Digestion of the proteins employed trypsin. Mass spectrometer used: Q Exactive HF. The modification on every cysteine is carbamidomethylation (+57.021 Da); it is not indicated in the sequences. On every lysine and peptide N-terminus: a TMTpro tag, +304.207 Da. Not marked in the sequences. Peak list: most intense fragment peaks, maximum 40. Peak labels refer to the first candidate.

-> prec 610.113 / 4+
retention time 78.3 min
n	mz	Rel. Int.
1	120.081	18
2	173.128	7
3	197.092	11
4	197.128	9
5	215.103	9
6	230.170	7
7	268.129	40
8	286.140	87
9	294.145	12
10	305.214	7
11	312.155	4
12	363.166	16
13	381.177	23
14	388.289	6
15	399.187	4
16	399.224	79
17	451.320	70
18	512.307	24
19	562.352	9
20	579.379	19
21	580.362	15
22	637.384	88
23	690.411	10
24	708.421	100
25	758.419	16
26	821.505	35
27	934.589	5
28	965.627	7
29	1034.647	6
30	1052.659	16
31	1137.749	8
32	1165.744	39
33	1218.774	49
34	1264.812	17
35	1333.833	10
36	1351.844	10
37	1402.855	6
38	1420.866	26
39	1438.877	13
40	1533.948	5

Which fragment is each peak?
y1 = 451.32, y3 = 758.42, b3 = 965.63, b4 = 1052.66, b5 = 1165.74, b6 = 1264.81, b7 = 1351.84, b8 = 1438.88, b4-H2O = 1034.65, b7-H2O = 1333.83, b8-H2O = 1420.87, b9-H2O = 1533.95, a5 = 1137.75, imm. F = 120.08, whole tag = 305.21

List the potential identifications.
LKDSLVSSLQFCK, 99%

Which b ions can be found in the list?
b3, b4, b5, b6, b7 and b8.

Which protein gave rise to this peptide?
Cleavage and polyadenylation specificity factor subunit 2 (Cpsf2, A0A0G2KA08), residues 628 to 640.